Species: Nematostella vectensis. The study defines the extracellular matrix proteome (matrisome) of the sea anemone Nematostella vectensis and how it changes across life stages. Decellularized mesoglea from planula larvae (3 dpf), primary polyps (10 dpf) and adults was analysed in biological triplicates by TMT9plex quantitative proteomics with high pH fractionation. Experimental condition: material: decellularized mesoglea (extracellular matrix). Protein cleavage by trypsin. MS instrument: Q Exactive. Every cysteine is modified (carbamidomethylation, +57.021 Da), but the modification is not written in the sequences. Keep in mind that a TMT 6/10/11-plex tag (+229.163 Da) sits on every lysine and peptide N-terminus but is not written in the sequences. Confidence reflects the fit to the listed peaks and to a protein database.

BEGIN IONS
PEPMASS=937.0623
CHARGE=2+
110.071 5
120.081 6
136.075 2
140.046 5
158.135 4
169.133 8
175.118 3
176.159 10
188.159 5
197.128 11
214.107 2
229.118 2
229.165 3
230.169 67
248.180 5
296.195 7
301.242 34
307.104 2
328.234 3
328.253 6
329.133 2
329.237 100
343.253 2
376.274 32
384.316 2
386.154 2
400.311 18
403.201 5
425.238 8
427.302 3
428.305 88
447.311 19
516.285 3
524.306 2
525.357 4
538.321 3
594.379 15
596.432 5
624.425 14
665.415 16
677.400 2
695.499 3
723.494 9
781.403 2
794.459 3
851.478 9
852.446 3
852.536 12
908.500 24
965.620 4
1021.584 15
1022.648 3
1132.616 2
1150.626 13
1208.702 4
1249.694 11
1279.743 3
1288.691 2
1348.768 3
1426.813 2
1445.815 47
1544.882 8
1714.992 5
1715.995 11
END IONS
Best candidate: VVPVVELGGEAFAK, probability 0.99
Modified residues: only the fixed ones
Elemental formula: C82[13C]8H147N17[15N]2O23
Precursor mass error: -1.4 ppm
Intensity explained: 86%
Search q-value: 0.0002
Stretches of unproven order: none
Assigned peaks: immonium F at 120.081, int. VP-28 at 169.133, int. VP at 197.128, int. VE at 229.118, cleaved tag at 230.169, int. VPV at 296.195, a1 at 301.242, b1 at 329.237, y1 at 376.274, a2 at 400.311, int. PVVE at 425.238, b2 at 428.305, y2 at 447.311, b3 at 525.357, int. PVVEL at 538.321, y3 at 594.379, a4 at 596.432, b4 at 624.425, y4 at 665.415, a5 at 695.499, b5 at 723.494, y5 at 794.459, y6 at 851.478, b6 at 852.536, y7 at 908.500, b7 at 965.620, y8 at 1021.584, b8 at 1022.648, y9-18 at 1132.616, y9 at 1150.626, b10 at 1208.702, y10 at 1249.694, b11 at 1279.743, y11 at 1348.768, b12 at 1426.813, y12 at 1445.815, y13 at 1544.882